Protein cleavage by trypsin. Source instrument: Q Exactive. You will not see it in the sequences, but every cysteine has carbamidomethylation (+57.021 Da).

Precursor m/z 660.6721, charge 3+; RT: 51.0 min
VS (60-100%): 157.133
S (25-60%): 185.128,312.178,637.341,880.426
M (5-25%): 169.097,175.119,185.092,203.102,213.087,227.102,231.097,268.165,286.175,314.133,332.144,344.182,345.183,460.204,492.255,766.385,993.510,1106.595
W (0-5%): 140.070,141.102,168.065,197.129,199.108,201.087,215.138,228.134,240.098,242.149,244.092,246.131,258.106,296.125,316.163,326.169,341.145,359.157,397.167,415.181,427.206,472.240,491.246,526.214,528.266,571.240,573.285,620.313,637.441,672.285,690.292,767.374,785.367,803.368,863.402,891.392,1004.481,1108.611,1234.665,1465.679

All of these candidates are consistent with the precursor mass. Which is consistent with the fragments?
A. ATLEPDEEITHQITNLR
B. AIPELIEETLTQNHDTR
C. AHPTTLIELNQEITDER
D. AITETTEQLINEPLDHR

It's D: AITETTEQLINEPLDHR.

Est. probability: 99%
Labelled peaks: {"a2": 157.13, "y1": 175.12, "internal TT-H2O": 185.09, "b2": 185.13, "internal IT-H2O": 197.13, "internal EP-CO": 199.11, "internal TT": 203.10, "internal TE-H2O": 213.09, "internal IT": 215.14, "internal EP": 227.10, "internal IN": 228.13, "internal TE": 231.10, "internal QL": 242.15, "internal NE": 244.09, "b3-H2O": 268.17, "b3": 286.18, "y2": 312.18, "internal TET-H2O": 314.13, "internal PLD": 326.17, "internal TET": 332.14, "internal NEP": 341.15, "internal ITE": 344.18, "internal TEQ": 359.16, "y3": 427.21, "internal TTEQ": 460.20, "internal TEQL": 472.24, "y5-NH3": 620.31, "y5": 637.34, "y6": 766.39, "y7-NH3": 863.40, "y7": 880.43, "y8": 993.51, "y9": 1106.60}